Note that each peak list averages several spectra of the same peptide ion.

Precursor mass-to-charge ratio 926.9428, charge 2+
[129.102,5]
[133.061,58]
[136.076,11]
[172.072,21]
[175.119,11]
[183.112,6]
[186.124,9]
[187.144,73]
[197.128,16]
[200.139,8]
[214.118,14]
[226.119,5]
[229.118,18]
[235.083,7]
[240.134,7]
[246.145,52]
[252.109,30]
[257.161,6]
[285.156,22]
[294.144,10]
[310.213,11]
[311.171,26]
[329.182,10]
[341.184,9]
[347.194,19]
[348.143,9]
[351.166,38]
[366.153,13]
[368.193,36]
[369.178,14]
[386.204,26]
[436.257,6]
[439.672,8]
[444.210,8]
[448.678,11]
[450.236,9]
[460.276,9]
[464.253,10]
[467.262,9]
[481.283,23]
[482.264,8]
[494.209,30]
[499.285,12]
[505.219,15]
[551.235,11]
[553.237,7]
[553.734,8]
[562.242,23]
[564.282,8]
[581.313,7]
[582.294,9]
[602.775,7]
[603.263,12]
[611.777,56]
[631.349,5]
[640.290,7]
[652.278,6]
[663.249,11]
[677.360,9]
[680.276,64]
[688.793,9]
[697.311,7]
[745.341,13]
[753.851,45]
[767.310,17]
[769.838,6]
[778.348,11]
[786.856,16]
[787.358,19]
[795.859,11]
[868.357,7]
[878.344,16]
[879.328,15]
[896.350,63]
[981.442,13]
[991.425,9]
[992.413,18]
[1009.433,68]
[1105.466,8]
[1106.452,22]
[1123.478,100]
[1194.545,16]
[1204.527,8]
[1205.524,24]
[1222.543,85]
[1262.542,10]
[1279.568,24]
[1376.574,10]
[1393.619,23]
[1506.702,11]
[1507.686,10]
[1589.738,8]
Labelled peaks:
mz,ion
133.061,y1+ +N
246.145,y2+ +L
347.194,y3+ +T
460.276,y4+ +L
631.349,y6+ +GN
252.109,b2+ +HN
366.153,b3+ +N
494.209,b4+ +Q
551.235,b5+ +G
680.276,b6+ +E
767.310,b7+ +S
896.350,b8+ +E
448.678,b8++
1009.433,b9+ +L
505.219,b9++
1123.478,b10+ +N
562.242,b10++
1222.543,b11+ +V
611.777,b11++
1279.568,b12+ +G
640.290,b12++
1393.619,b13+ +N
697.311,b13++
1506.702,b14+ +L
753.851,b14++
229.118,y2-NH3+
329.182,y3-H2O+
235.083,b2-NH3+
348.143,b3-H2O+
663.249,b6-NH3+
878.344,b8-H2O+
879.328,b8-NH3+
439.672,b8-H2O++
991.425,b9-H2O+
992.413,b9-NH3+
1105.466,b10-H2O+
1106.452,b10-NH3+
553.237,b10-H2O++
553.734,b10-NH3++
1204.527,b11-H2O+
1205.524,b11-NH3+
602.775,b11-H2O++
603.263,b11-NH3++
1262.542,b12-NH3+
1376.574,b13-NH3+
688.793,b13-NH3++
745.341,b14-NH3++
1589.738,b15-H2O+
795.859,b15-NH3++
652.278,a6+
868.357,a8+
981.442,a9+
1194.545,a11+
172.072,int GN
186.124,int NV-CO
214.118,int NV
285.156,int GNL
386.204,int GNLT
444.210,int SELN
1507.686,b14+ iso1
Call: HNNQGESELNVGNLTLN
ID confidence: very high
Other contenders: none
Molecular formula: C75H121N25O30
Monoisotopic mass: 1851.8711 Da
Intensity explained: 74%
Cleavages seen: 15 of 16

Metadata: The sample material stems from Escherichia coli. MS/MS fragmentation: HCD.